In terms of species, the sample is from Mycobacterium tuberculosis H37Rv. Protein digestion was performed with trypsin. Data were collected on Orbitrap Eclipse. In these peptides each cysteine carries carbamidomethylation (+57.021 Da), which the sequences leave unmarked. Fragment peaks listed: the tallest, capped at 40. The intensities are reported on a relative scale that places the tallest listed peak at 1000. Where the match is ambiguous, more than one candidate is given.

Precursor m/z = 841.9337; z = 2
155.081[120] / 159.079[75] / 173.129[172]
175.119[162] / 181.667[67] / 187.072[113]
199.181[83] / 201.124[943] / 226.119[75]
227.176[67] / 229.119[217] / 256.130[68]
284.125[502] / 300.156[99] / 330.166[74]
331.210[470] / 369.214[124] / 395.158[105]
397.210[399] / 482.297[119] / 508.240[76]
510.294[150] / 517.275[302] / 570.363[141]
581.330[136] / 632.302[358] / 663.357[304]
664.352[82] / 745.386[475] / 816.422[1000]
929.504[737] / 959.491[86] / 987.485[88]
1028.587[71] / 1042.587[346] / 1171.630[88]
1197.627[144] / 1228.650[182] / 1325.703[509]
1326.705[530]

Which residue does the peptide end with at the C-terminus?
The residue is arginine (R).

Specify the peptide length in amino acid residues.
16 residues in total.

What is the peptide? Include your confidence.
DIEPGELLAIDADGVR
Assignment confidence: 99%

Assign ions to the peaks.
816.422 [y8]; 201.124 [a2]; 929.504 [y9]; 1326.705 [y13 13C]; 1325.703 [y13]; 284.125 [internal EPG]; 745.386 [y7]; 331.210 [y3]; 397.210 [internal IEPG]; 632.302 [y6]; 1042.587 [y10]; 663.357 [y13 2+]; 517.275 [y5]; 229.119 [b2]; 1228.650 [y12]; 175.119 [y1]; 510.294 [internal PGELL]; 581.330 [internal PGELLA]; 155.081 [internal PG]; 187.072 [internal GE]; 300.156 [internal GEL]; 1171.630 [y11]; 199.181 [internal LL-CO]; 330.166 [a3]; 227.176 [internal LL]

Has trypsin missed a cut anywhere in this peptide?
Count: 0.

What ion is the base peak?
The signal at m/z 816.422 is annotated y8: the last 8 residues (AIDADGVR), charge 1+.